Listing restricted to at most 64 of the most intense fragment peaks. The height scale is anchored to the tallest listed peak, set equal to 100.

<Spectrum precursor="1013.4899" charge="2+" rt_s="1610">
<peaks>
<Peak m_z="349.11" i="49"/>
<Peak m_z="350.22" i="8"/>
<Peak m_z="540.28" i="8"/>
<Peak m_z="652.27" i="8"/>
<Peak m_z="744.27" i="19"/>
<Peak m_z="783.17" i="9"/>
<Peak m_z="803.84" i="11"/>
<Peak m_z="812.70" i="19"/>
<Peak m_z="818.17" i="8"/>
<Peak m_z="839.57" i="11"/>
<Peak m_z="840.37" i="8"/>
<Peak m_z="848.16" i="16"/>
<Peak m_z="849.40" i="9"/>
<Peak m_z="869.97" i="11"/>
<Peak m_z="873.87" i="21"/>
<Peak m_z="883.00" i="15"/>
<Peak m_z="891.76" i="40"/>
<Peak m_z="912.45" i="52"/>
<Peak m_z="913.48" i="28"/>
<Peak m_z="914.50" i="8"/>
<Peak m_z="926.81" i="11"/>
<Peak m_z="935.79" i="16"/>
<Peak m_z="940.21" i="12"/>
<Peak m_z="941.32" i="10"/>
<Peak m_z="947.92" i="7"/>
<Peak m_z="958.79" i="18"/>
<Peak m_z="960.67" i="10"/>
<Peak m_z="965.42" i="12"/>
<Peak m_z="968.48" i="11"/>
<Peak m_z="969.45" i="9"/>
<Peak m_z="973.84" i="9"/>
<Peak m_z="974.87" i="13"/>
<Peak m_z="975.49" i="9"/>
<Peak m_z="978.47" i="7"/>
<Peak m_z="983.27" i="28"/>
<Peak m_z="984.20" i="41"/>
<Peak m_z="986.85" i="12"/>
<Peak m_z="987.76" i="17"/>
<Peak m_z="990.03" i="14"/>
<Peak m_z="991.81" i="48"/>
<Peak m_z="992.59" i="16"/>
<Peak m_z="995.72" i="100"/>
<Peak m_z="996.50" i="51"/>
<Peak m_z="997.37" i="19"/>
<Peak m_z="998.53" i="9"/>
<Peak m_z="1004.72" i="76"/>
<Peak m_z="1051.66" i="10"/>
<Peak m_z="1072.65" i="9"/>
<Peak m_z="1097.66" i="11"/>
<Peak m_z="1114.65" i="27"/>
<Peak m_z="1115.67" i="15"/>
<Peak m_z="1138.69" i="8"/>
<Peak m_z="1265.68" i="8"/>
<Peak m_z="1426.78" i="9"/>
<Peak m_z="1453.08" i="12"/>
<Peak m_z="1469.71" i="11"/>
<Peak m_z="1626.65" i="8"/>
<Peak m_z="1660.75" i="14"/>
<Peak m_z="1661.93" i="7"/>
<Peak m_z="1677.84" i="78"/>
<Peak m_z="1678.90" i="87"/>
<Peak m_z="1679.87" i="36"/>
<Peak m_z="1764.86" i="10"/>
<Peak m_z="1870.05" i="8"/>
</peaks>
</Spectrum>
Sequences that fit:
1. FPSAHGFLTRPYSTDSSR (confidence 99%)
Mods: none
Molecular formula: C90H132N26O28
Theoretical neutral mass: 2024.9704 Da
Precursor error: -2.6 ppm
Cleavages seen: 10 of 17
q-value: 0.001
Order taken from the database: G6-F7, L8-R10, P11-Y12, S13-D15, S17-R18
Peaks accounted for: 349.11 is y3, 652.27 is y6, 912.45 is y8, 812.70 is y14^2, 848.16 is y15^2, 891.76 is y16^2, 940.21 is y17^2, 540.28 is b5, 744.27 is b7, 1114.65 is b10, 1677.84 is b15, 1764.86 is b16, 1265.68 is y11-NH3, 1469.71 is y13-NH3, 1097.66 is b10-NH3, 1660.75 is b15-NH3, 839.57 is b8-H2O or b15^2, 1004.72 is parent-H2O^2, 350.22 is y3 M+1, 913.48 is y8 M+1, 1115.67 is b10 M+1, 1661.93 is b15-NH3 M+1, 1678.90 is b15 M+1

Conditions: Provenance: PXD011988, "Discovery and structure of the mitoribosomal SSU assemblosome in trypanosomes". The biological material was derived from Trypanosoma brucei brucei TREU927. Reduction (TCEP), alkylation (iodoacetamide), Lys-C and trypsin digestion, Sep-Pak tC18 cleanup; LC-MS/MS on LTQ Orbitrap Elite, 120,000 resolution MS1, ion trap fragmentation. Sample conditions: strain: TREU927; material: affinity-purified mitoribosomal small subunit assembly intermediate. The digestion used trypsin. The instrument was LTQ Orbitrap Elite. Fragment tolerance: 0.5 m/z.